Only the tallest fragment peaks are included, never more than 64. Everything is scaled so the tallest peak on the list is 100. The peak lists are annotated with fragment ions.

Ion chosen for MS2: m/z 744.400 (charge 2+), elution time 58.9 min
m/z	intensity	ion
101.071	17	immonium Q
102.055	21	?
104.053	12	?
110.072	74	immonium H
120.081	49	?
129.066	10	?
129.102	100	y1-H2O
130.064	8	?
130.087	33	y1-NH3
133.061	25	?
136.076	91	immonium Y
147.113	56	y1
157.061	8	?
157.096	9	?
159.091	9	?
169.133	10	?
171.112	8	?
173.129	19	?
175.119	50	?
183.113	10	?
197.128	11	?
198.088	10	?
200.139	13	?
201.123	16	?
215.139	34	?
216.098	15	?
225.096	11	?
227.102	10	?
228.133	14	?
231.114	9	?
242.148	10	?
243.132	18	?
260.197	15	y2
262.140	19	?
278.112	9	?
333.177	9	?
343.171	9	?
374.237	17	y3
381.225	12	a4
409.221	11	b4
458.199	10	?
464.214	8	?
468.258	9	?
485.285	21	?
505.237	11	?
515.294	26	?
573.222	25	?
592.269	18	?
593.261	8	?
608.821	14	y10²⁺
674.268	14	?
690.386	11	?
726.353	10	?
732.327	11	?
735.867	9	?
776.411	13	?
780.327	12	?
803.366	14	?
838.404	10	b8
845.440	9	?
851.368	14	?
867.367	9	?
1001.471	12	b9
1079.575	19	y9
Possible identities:
  GTLHSVDQYLNIK | 98%
Calculated monoisotopic mass: 1486.7780 Da; Intensity explained: 40%; Cleavages seen: 7 of 12; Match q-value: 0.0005; From protein: Sm-like protein LSM2 (LSM2, Q1H595); Residues the ladder does not order: G1-L3, S5-Q8

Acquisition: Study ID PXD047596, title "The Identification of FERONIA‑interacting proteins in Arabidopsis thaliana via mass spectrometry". The biological source of the sample is Arabidopsis thaliana. Immunoprecipitated proteins on beads denatured in GdmCl, filter-aided trypsin digestion, C18 StageTip desalting; nanoLC C18 90 min gradient, Orbitrap data-dependent top-20 HCD MS/MS. Cleavage enzyme: trypsin. The measurements used Q Exactive HF-X as the mass spectrometer and HCD for fragmentation.